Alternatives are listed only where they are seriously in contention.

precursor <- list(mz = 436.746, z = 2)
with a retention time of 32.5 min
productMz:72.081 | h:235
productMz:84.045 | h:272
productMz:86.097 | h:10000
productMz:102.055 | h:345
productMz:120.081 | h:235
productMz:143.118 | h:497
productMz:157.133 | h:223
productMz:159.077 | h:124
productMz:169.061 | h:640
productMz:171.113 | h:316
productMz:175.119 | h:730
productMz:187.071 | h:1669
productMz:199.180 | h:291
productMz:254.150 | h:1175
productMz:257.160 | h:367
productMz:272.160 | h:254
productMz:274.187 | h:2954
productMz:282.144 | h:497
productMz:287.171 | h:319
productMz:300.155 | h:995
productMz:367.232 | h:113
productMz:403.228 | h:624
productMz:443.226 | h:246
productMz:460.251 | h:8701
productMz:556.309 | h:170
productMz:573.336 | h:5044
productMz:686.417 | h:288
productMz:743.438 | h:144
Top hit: EGILGEVR
ID confidence: 99%
Modifications: none | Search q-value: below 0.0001 | Precursor neutral mass: 871.477 Da
Identified fragments:
ion	m/z
imm(V)	72.08
imm(E-H2O)	84.05
imm(L/I)	86.10
a1	102.06
int(GI-CO)	143.12
a2	159.08
b2-H2O	169.06
int(GI)	171.11
y1	175.12
b2	187.07
y2-NH3	257.16
a3	272.16
y2	274.19
b3-H2O	282.14
y5++	287.17
b3	300.16
y3	403.23
y4-NH3	443.23
y4	460.25
y5-NH3	556.31
y5	573.34
y6	686.42
y7	743.44

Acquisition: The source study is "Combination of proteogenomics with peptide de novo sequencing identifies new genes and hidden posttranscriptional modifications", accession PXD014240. This sample is of Sordaria macrospora origin. The sample: strain: R19027 (wild type); genotype: wild type; genome: PRJNA391581; material: mycelium; time: 7 days; medium: BMM liquid medium; method: trypsin digestion, pH 8. Protease for the digest: trypsin.